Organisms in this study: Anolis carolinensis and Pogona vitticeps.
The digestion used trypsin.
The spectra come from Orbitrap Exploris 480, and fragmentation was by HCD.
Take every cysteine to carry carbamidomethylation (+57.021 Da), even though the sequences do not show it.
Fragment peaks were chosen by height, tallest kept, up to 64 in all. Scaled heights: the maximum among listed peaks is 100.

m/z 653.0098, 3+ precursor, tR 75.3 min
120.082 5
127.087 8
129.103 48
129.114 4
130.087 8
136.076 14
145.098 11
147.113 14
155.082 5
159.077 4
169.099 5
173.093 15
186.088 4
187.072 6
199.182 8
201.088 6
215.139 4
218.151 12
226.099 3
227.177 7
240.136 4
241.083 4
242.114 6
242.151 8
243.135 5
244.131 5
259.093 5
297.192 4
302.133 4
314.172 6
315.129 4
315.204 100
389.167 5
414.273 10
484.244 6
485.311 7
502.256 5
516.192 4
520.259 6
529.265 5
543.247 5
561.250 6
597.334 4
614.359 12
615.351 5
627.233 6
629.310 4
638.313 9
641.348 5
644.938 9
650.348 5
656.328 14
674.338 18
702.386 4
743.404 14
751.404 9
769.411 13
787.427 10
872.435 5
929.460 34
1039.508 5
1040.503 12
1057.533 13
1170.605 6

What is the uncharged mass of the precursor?
M = (m/z − 1.00728) × 3 = 1956.008 Da.

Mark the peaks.
129.10: y1-H2O | 130.09: y1-NH3 | 145.10: a2 | 147.11: y1 | 155.08: b2-H2O | 159.08: internal GE-CO | 169.10: internal PA | 173.09: b2 | 186.09: internal QG | 187.07: internal GE | 199.18: internal LL-CO | 201.09: internal AE | 215.14: internal EL-CO | 218.15: y2 | 227.18: internal LL | 241.08: internal EE-H2O | 242.11: b3-H2O | 242.15: internal IQ | 243.14: internal EL | 259.09: internal EE | 297.19: y3-H2O | 314.17: internal AEL | 315.13: internal QGE | 315.20: y3 | 389.17: internal STAE | 414.27: y4 | 485.31: y5 | 520.26: y10-H2O^2+ | 529.27: y10^2+ | 543.25: b6-H2O | 561.25: b6 | 597.33: y6-NH3 | 614.36: y6 | 656.33: b7-H2O | 674.34: b7 | 743.40: y7 | 769.41: b8-H2O | 787.43: b8 | 872.44: y8 | 929.46: y9 | 1039.51: y10-H2O | 1040.50: y10-NH3 | 1057.53: y10 | 1170.61: y11

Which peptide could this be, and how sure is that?
ATSTAELLIQGEEEAVPAK
Assignment confidence: 99%

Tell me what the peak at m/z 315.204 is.
Ion y3 is the peak at m/z 315.204: the last 3 residues (PAK), charge 1+.